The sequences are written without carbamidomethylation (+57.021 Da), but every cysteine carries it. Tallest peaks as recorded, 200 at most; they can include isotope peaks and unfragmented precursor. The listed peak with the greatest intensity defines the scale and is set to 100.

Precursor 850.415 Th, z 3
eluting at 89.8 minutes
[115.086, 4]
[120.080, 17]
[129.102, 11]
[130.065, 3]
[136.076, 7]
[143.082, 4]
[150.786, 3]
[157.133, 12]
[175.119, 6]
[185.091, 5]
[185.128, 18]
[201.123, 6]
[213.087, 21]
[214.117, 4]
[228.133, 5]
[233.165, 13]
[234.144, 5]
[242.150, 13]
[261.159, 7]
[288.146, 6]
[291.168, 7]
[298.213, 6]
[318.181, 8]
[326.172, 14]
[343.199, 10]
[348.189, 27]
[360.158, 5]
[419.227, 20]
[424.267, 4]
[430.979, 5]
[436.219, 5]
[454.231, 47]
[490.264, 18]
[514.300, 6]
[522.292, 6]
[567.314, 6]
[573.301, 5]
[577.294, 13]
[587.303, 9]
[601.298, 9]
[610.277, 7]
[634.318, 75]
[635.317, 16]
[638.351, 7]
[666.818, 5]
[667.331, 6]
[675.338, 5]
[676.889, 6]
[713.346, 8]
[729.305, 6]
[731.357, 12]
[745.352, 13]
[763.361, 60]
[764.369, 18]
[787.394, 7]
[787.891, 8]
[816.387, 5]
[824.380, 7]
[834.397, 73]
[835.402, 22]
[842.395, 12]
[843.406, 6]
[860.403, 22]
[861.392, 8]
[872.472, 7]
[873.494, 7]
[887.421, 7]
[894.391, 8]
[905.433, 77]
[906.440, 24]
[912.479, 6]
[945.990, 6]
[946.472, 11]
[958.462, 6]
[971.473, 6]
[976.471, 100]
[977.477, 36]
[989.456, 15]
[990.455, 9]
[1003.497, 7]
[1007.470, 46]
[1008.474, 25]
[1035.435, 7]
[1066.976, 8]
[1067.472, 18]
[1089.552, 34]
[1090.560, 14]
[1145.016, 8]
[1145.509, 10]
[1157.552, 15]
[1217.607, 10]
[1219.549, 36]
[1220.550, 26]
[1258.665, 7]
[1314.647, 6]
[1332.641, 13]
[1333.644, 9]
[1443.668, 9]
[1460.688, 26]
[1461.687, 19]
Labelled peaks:
234.144 y2 +SK
291.168 y3 +G
348.189 y4 +G
419.227 y5 +A
490.264 y6 +A
577.294 y7 +S
634.318 y8 +G
763.361 y9 +E
834.397 y10 +A
905.433 y11 +A
976.471 y12 +A
1089.552 y13 +I
1217.607 y14 +Q
185.128 b2 +LA
298.213 b3 +L
587.303 b6 +SSD
731.357 b8 +GS
860.403 b9 +E
1007.470 b10 +F
1219.549 b12 +PD
1332.641 b13 +L
1460.688 b14 +Q
129.102 y1-H2O
745.352 y9-H2O
816.387 y10-H2O
887.421 y11-H2O
958.462 y12-H2O
713.346 b8-H2O
842.395 b9-H2O
989.456 b10-H2O
1443.668 b14-NH3
157.133 a2
115.086 internal-AA-CO
143.082 internal-AA
185.091 internal-PD-CO
201.123 internal-LS
213.087 internal-PD
214.117 internal-AAA
242.150 internal-LQ
326.172 internal-PDL
360.158 internal-FPD
454.231 internal-PDLQ
567.314 internal-PDLQI
638.351 internal-PDLQIA
120.080 imm. F
635.317 y8 iso1
764.369 y9 iso1
835.402 y10 iso1
906.440 y11 iso1
977.477 y12 iso1
990.455 b10-H2O iso1
1008.474 b10 iso1
1090.560 y13 iso1
1220.550 b12 iso1
1333.644 b13 iso1
1461.687 b14 iso1
Suggested sequence: LALSSDGSEFPDLQIAAAEGSAAGGSK (confident, 99%)
PTMs: none | Theoretical neutral mass: 2548.2293 Da | Backbone bonds with an ion: 20 of 26 | Protein: GYF domain-containing protein (TGME49_298610, A0A125YK80) | Location: 2030-2056 | Measured neutral mass: 2548.223 Da | Order taken from the database: L1-A2, S4-D6, G7-S8, P11-D12, S26-K27

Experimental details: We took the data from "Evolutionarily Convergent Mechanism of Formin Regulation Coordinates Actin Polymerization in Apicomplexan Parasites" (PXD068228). Source species: Toxoplasma gondii ME49. Sample conditions: strain: ME49; extract: in-gel tryptic digest. Peptides were generated by digestion with trypsin. Note that the instrument was Orbitrap Eclipse.